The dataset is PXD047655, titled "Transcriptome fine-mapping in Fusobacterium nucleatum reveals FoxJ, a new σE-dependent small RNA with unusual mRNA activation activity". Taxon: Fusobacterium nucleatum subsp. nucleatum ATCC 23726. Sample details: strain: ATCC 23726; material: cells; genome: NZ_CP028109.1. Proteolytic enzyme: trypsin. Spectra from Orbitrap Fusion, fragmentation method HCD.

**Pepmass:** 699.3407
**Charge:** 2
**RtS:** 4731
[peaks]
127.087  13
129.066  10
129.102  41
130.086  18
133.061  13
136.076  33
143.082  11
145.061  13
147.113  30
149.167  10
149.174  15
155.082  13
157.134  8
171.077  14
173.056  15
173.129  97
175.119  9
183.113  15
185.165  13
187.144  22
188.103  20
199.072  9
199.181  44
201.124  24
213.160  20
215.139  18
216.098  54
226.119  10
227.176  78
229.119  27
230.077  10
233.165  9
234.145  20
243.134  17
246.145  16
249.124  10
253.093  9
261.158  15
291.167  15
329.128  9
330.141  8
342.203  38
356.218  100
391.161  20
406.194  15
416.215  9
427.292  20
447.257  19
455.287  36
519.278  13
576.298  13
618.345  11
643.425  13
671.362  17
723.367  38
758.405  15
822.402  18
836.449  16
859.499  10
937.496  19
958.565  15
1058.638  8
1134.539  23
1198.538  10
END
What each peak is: y1 147.113; y2 234.145; y4 447.257; y5 576.298; y6 723.367; y7 836.449; y8 937.496; b2 216.098; b3 330.141; y1-H2O 129.102; y1-NH3 130.086; b2-NH3 199.072; a2 188.103
Assignment: NTNMTIFENVSK, probability 99%
Error: +0.8 ppm
Matched intensity: 23%
Bond coverage: 9 of 11
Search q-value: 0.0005
From protein: Chromosomal replication initiator DnaA (HMPREF0397_1509, D5RE74)
Location: 475-486